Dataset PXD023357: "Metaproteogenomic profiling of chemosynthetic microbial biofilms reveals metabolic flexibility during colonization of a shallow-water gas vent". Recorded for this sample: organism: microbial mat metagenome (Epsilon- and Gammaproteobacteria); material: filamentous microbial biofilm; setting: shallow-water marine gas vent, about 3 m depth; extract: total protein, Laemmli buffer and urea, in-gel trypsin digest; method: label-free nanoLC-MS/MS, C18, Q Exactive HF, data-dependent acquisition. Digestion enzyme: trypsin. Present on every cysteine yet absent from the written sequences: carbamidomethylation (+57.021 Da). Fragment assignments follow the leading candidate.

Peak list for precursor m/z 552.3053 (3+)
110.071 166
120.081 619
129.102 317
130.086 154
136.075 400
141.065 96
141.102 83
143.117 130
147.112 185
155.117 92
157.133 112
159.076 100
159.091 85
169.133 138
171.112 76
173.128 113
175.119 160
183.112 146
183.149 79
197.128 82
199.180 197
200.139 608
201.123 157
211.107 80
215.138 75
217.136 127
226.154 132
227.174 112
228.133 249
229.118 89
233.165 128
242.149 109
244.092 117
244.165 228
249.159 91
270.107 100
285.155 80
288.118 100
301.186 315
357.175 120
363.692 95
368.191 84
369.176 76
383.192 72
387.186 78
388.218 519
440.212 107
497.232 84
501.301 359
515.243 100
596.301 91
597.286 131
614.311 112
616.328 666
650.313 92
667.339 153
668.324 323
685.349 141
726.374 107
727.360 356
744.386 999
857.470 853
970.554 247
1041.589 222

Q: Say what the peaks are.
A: 744.386 y7+, 857.470 y8+, 616.328 y6+, 200.139 a2+, 388.218 y4+, 501.301 y5+, 727.360 y7-NH3+, 668.324 b7-NH3+, 129.102 y1-H2O+, 301.186 y3+, 228.133 b2+, 970.554 y9+, 244.165 y2+, 1041.589 y10+, 199.180 internal IL-CO, 147.112 y1+, 201.123 internal IS, 130.086 y1-NH3+, 667.339 b7-H2O+, 183.112 internal IS-H2O, 685.349 b7+, 226.154 y2-H2O+, 597.286 b6-NH3+, 143.117 internal LG-CO, 357.175 internal LQD, 244.092 internal QD, 173.128 internal IS-CO, 227.174 internal IL, 614.311 b6+, 242.149 y5-H2O++, 726.374 y7-H2O+, 159.076 internal GT, 515.243 b5+, 288.118 internal GTE, 270.107 internal GTE-H2O, 141.065 internal GT-H2O, 363.692 y7-H2O++, 596.301 b6-H2O+, 229.118 internal EV, 497.232 b5-H2O+, 368.191 b4-H2O+, 285.155 b3+, 211.107 b2-NH3+, 387.186 internal GTEV, 369.176 b4-NH3+, 171.112 internal LG

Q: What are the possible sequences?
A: NLGTEVAILQDISGPK
Est. probability: 99%
Other candidates: n/a